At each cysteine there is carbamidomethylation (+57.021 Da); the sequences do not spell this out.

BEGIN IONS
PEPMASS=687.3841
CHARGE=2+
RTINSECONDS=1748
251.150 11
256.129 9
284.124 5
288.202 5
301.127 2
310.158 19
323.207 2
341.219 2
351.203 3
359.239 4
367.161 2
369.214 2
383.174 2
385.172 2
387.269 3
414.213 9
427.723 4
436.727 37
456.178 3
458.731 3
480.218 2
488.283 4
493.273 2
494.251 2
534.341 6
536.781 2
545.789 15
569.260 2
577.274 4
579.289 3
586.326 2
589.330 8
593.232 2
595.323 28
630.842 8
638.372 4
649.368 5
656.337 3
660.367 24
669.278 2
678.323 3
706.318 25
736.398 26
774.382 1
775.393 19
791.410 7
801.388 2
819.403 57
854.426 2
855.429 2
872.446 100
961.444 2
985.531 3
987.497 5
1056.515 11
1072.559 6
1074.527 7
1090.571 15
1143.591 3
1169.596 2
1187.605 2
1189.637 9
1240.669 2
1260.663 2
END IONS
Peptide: LAVK(bio)SDFVLR (very likely, 90%)
Modifications: biotinylation on K4 | Theoretical neutral mass: 1372.7537 Da | Mass error: -0.0 ppm | Cleavages seen: 8 of 9 | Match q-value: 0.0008 | Neutral mass: 1372.754 Da
Identified fragments: 288.20 y2, 387.27 y3, 494.25 b7^2+, 534.34 y4, 536.78 y7-18^2+, 545.79 y7^2+, 595.32 y8^2+, 630.84 y9^2+, 638.37 b4, 649.37 y5, 736.40 y6, 987.50 b7, 1072.56 y7-18, 1090.57 y7, 1189.64 y8

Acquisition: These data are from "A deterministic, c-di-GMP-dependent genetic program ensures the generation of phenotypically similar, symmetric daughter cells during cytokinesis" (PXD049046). The sample was prepared from Myxococcus xanthus. The digestion used trypsin. MS2 spectra: HCD, acquired on Orbitrap Exploris 480.